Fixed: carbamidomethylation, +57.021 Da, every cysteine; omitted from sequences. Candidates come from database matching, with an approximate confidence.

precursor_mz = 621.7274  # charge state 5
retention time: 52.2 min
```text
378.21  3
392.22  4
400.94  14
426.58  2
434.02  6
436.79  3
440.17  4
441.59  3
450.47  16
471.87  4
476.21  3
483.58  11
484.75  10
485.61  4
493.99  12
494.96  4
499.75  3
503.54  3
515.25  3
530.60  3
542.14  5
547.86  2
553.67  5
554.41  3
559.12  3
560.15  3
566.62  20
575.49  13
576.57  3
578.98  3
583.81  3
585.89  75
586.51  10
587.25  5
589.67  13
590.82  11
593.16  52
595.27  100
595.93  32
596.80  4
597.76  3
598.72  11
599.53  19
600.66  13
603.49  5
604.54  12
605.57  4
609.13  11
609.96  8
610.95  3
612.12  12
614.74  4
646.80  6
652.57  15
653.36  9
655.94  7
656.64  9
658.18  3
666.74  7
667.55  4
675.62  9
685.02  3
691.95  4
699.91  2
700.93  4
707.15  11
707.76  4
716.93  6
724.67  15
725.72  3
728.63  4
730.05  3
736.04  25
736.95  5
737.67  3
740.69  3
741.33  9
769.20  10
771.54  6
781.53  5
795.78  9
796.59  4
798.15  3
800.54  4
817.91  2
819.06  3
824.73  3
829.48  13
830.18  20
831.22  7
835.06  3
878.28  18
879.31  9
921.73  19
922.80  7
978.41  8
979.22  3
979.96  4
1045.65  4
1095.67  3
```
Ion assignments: 599.53 is y10^2+, 724.67 is y12^2+, 878.28 is y15^2+, 585.89 is y15^3+, 921.73 is y16^2+, 652.57 is y17^3+, 736.04 is y19^3+, 400.94 is b8^2+, 493.99 is b10^2+, 575.49 is b11^2+, 675.62 is b13^2+, 978.41 is y17^2+ or y8-17
Best candidate: SGPVHHGQVSYISPPIHLDSELERPPVR picked at isotope +1 (prob. 85%)
Elemental formula: C138H215N41O41 | Theoretical neutral mass: 3102.5999 Da | Intensity explained: 26% | Bond coverage: 8 of 27 | Protein: Adhesion G protein-coupled receptor L3 (Adgrl3, Q80TS3) | Position in protein: 466-493 | Measured neutral mass: 3103.601 Da (M+1 peak)

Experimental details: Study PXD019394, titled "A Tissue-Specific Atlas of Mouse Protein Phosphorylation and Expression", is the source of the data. The sample originates from Mus musculus. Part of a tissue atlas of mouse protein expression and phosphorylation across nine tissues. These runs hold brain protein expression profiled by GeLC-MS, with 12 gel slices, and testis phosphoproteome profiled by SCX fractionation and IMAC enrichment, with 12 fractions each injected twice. Experimental condition: run type: fraction series; material: brain; extract: whole proteome, in-gel tryptic digest; fraction: 4. The proteins underwent trypsin digestion. Peptides were fragmented with CID and the spectra were recorded on LTQ Orbitrap. Low-resolution MS/MS; allow 0.5 m/z on fragment masses.